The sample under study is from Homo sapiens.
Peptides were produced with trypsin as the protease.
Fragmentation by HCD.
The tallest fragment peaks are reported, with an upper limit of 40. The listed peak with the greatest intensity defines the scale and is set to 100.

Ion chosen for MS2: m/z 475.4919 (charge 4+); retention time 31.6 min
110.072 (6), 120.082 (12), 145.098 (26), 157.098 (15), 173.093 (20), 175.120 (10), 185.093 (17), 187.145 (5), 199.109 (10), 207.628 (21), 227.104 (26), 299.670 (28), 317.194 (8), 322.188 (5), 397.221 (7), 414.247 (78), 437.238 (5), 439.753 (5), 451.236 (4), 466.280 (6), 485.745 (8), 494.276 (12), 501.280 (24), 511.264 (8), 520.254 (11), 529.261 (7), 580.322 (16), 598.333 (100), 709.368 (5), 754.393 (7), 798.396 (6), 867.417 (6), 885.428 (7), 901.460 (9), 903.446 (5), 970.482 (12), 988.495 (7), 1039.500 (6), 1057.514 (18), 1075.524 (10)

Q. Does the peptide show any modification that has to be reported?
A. Negative.

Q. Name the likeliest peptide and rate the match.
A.
- TALAHPYFSSPEPSPAAR	99%

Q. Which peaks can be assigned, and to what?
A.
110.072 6 imm H
120.082 12 imm F
145.098 26 a2
157.098 15 int(SP-CO)
173.093 20 b2
175.120 10 y1
185.093 17 int(SP)
187.145 5 none
199.109 10 int(PE-CO)
207.628 21 y4++
227.104 26 int(PE)
299.670 28 y6++
317.194 8 y3
322.188 5 int(LAH)
397.221 7 y4-NH3
414.247 78 y4
437.238 5 none
439.753 5 none
451.236 4 b8++
466.280 6 a5
485.745 8 b9-H2O++
494.276 12 b5
501.280 24 y5
511.264 8 none
520.254 11 none
529.261 7 b10-H2O++
580.322 16 y6-H2O
598.333 100 y6
709.368 5 y7-H2O
754.393 7 b7
798.396 6 none
867.417 6 none
885.428 7 none
901.460 9 b8
903.446 5 none
970.482 12 b9-H2O
988.495 7 b9
1039.500 6 none
1057.514 18 b10-H2O
1075.524 10 b10

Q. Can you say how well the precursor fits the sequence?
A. The expected m/z is 475.4903, making the error +3.3 ppm.